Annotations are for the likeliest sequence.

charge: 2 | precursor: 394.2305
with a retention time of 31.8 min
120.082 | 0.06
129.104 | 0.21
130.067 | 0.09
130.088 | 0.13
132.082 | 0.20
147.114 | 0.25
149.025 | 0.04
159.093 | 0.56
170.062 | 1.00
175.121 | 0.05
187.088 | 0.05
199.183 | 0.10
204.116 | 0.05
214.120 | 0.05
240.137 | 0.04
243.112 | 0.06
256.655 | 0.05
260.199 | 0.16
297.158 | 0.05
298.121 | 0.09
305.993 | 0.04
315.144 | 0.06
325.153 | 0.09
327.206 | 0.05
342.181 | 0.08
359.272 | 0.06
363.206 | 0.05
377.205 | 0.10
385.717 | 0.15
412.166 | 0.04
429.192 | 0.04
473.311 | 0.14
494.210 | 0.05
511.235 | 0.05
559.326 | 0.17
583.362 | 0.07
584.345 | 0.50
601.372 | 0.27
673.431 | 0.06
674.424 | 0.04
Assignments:
* 147.114 = y1 +K
* 260.199 = y2 +L
* 359.272 = y3 +V
* 473.311 = y4 +N
* 601.372 = y5 +Q
* 315.144 = b2 +WQ
* 429.192 = b3 +N
* 129.104 = y1-H2O
* 130.088 = y1-NH3
* 584.345 = y5-NH3
* 298.121 = b2-NH3
* 412.166 = b3-NH3
* 511.235 = b4-NH3
* 385.717 = parent-NH3 2+
* 214.120 = int. NV
* 243.112 = int. QN
* 327.206 = int. NVL
* 342.181 = int. QNV
* 159.093 = Imm-W
Putative peptide: WQNVLK
ID confidence: very high
Modified residues: none
Formula: C37H58N10O9
Calculated mass: 786.4388 Da
Precursor error: +9.7 ppm
Bond coverage: 5 of 5
Protein: Trafficking protein particle complex subunit 10 (TRAPPC10, P48553)
Taxon: Homo sapiens
Neutral mass: 786.446 Da
Residues the ladder does not order: none

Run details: Sample organism: Homo sapiens. Protein digestion was performed with trypsin. The experiment used HCD for fragmentation.